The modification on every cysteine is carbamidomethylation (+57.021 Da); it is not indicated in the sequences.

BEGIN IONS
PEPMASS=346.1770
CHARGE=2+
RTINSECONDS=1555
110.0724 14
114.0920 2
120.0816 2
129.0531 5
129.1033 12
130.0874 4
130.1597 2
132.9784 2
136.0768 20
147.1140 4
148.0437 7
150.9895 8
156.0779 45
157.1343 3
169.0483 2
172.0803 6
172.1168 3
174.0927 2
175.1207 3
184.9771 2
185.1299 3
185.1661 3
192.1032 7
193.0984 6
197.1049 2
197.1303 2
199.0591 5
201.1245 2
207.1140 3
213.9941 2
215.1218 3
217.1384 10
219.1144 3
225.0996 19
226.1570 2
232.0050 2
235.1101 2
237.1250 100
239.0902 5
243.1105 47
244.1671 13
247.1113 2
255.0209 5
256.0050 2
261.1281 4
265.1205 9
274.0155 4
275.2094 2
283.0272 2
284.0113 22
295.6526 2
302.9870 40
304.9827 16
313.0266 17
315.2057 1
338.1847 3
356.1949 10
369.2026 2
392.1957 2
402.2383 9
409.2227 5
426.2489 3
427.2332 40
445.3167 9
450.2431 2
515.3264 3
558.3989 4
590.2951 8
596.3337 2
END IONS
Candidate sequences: {"TYALSH": "98%"}
Chemical formula: C31H46N8O10
Theoretical neutral mass: 690.3337 Da
Precursor mass error: +8.3 ppm
Share of listed intensity explained: 55%
Protein match: Kelch-like protein 33 (KLHL33, A6NCF5)
Location: 477-482
Species: Homo sapiens
Observed mass: 690.339 Da
Order not shown by the fragments: none
Ion assignments: 237.1250 is a(2); 243.1105 is y(2); 156.0779 is y(1); 427.2332 is y(4); 136.0768 is Imm-Y; 225.0996 is y(2)-H2O; 110.0724 is Imm-H; 356.1949 is y(3); 265.1205 is b(2); 590.2951 is y(5); 409.2227 is y(4)-H2O; 207.1140 is internal YA-CO; 157.1343 is internal AL-CO; 338.1847 is y(3)-H2O; 185.1299 is internal AL; 235.1101 is internal YA; 295.6526 is y(5)^2; 247.1113 is b(2)-H2O; 201.1245 is internal LS

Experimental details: The sample originates from Homo sapiens. Peptides were fragmented with HCD.